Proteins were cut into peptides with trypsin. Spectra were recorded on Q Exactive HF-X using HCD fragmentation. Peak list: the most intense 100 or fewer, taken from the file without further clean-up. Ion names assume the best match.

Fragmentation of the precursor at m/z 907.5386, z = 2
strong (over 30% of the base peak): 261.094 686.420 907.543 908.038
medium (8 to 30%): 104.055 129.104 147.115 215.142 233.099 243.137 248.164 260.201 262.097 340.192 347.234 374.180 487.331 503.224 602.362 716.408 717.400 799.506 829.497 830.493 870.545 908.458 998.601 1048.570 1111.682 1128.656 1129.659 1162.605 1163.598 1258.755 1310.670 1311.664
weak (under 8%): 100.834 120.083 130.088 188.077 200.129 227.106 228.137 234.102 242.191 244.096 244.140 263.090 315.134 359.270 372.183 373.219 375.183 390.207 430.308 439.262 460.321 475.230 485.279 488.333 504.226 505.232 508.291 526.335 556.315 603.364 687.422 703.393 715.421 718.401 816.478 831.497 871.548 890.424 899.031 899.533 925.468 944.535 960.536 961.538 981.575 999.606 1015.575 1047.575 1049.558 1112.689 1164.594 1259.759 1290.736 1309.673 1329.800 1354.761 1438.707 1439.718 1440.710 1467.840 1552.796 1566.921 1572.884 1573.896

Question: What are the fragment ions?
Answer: 907.543 parent^2+, 908.038 parent^2+ 13C, 686.420 y6, 129.104 y1-18, 1128.656 b10, 248.164 y2, 147.115 y1, 1111.682 y10, 1258.755 y11, 998.601 y9, 870.545 y8, 347.234 y3, 340.192 int(LPE), 1129.659 b10 13C, 799.506 y7, 1015.575 b9, 556.315 b5, 816.478 b7, 899.031 parent-17^2+, 460.321 y4, 703.393 b6, 120.083 F immonium, 687.422 y6 13C, 130.088 y1-17, 944.535 b8, 315.134 int(NEA), 1329.800 y12, 1259.759 y11 13C, 1572.884 y14, 1112.689 y10 13C, 1354.761 b12, 439.262 int(PELV), 485.279 b4, 981.575 y9-17, 1566.921 b14, 242.191 b2, 899.533 parent-17^2+ 13C, 1467.840 b13, 999.606 y9 13C, 508.291 b9^2+, 871.548 y8 13C, 1573.896 y14 13C

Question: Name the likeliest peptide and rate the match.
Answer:
  KINEAFLQALPELVTK (99%)
Likely also present: MELEFDSMINNGAVIK/2 at m/z 905.95, with 260.201 y2, 261.094 b2, 359.270 y3, 374.180 b3, 430.308 y4, 487.331 y5, 503.224 b4, 715.421 y7